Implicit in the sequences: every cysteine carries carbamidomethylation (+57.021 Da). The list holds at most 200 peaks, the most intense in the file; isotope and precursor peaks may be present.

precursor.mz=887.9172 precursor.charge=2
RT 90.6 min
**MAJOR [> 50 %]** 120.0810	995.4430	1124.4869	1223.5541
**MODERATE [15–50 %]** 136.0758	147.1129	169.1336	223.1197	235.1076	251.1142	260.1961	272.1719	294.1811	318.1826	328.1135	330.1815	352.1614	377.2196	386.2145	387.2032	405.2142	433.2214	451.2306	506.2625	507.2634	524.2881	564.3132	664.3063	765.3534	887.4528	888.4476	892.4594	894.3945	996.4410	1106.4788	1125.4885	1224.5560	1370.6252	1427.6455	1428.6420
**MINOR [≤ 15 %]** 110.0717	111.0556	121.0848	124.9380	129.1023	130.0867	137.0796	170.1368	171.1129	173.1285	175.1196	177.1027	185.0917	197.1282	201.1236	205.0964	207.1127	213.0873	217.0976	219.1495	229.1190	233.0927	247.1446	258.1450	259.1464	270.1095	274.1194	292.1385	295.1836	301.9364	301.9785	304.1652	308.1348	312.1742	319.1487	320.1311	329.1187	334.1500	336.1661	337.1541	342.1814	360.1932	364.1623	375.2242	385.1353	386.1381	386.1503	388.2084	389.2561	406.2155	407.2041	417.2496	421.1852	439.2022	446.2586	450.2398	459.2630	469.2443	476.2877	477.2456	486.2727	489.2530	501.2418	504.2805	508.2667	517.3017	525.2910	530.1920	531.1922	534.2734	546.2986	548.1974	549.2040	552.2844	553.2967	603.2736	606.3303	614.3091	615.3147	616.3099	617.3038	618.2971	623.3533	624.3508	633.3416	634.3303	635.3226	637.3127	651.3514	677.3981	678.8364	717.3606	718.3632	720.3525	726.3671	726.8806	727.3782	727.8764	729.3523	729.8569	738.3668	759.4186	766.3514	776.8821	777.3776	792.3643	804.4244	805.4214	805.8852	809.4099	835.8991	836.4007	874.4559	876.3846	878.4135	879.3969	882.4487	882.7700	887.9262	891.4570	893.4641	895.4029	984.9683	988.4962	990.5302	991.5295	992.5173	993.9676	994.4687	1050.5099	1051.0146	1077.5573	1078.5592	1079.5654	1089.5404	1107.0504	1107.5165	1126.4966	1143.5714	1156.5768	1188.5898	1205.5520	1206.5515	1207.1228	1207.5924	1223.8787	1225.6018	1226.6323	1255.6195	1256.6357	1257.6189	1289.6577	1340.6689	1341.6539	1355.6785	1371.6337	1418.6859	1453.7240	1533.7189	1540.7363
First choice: FSLGFVETETYDNPR
ID confidence: 99%
Monoisotopic mass: 1773.8210 Da
Precursor mass error: -0.6 ppm
Explained intensity: 48%
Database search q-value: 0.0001
Order not shown by the fragments: F1-S2
Matched peaks:
m/z 175.1196: y1
m/z 272.1719: y2
m/z 386.2145: y3
m/z 501.2418: y4
m/z 664.3063: y5
m/z 765.3534: y6
m/z 894.3945: y7
m/z 995.4430: y8
m/z 1124.4869: y9
m/z 1223.5541: y10
m/z 1370.6252: y11
m/z 1427.6455: y12
m/z 1540.7363: y13
m/z 235.1076: b2
m/z 405.2142: b4
m/z 552.2844: b5
m/z 651.3514: b6
m/z 876.3846: y7-H2O
m/z 1106.4788: y9-H2O
m/z 1205.5520: y10-H2O
m/z 603.2736: y10-H2O(2+)
m/z 217.0976: b2-H2O
m/z 330.1815: b3-H2O
m/z 387.2032: b4-H2O
m/z 534.2734: b5-H2O
m/z 633.3416: b6-H2O
m/z 207.1127: a2
m/z 377.2196: a4
m/z 524.2881: a5
m/z 623.3533: a6
m/z 879.3969: prec-NH3(2+)
m/z 171.1129: internal LG
m/z 173.1285: internal SL-CO
m/z 177.1027: internal GF-CO
m/z 201.1236: internal SL
m/z 205.0964: internal GF
m/z 219.1495: internal FV-CO
m/z 229.1190: internal VE
m/z 247.1446: internal FV
m/z 258.1450: internal SLG
m/z 304.1652: internal GFV
m/z 318.1826: internal LGF
m/z 417.2496: internal LGFV
m/z 120.0810: Imm-F
m/z 136.0758: Imm-Y
m/z 121.0848: Imm-F isotope
m/z 259.1464: internal SLG isotope
m/z 388.2084: b4-H2O isotope
m/z 406.2155: b4 isotope
m/z 525.2910: a5 isotope
m/z 624.3508: a6 isotope
m/z 766.3514: y6 isotope
m/z 895.4029: y7 isotope
m/z 996.4410: y8 isotope
m/z 1125.4885: y9 isotope
m/z 1126.4966: y9 2nd isotope
m/z 1206.5515: y10-H2O isotope
m/z 1224.5560: y10 isotope
m/z 1371.6337: y11 isotope
m/z 1428.6420: y12 isotope

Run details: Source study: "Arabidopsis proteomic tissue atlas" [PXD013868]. The sample was sourced from Arabidopsis thaliana. Conditions of this sample: strain: Columbia-0; genotype: wild type. Proteolytic enzyme: trypsin. Recorded with HCD fragmentation (instrument: Q Exactive HF).